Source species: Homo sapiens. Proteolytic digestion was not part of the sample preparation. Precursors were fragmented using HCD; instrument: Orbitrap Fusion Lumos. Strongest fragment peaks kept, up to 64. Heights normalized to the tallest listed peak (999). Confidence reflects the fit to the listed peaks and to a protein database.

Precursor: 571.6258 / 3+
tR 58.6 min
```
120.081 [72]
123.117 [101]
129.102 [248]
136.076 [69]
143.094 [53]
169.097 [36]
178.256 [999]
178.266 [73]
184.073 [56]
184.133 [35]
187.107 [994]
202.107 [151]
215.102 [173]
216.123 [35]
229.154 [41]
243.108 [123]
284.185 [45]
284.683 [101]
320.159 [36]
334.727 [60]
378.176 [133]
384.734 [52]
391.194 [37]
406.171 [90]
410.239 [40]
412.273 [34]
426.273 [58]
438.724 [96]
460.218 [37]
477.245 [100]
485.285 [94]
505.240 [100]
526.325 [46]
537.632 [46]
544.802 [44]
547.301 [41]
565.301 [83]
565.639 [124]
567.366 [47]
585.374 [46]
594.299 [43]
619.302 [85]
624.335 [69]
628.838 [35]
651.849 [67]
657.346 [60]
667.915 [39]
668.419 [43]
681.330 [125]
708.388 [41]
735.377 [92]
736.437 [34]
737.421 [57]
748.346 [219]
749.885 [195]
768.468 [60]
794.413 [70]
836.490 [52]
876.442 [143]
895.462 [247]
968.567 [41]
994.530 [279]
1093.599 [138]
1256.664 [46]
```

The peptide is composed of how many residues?
Residues: 17.

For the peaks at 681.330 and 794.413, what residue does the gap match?
The peaks are 113.083 apart, matching leucine or isoleucine (L/I) with residue mass 113.084.

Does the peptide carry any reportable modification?
Nope.

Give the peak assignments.
  243.108 y2
  594.299 y5
  681.330 y6
  794.413 y7
  895.462 y8
  994.530 y9
  1093.599 y10
  547.301 y10^2+
  1256.664 y11
  628.838 y11^2+
  657.346 y12^2+
  749.885 y15^2+
  215.102 b2
  187.107 a2
  320.159 internal-GYV
  136.076 imm(Y)

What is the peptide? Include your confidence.
DVGGAGYVVTISHTIHS
Reliability: confident, 99%
Lower-ranked matches: none found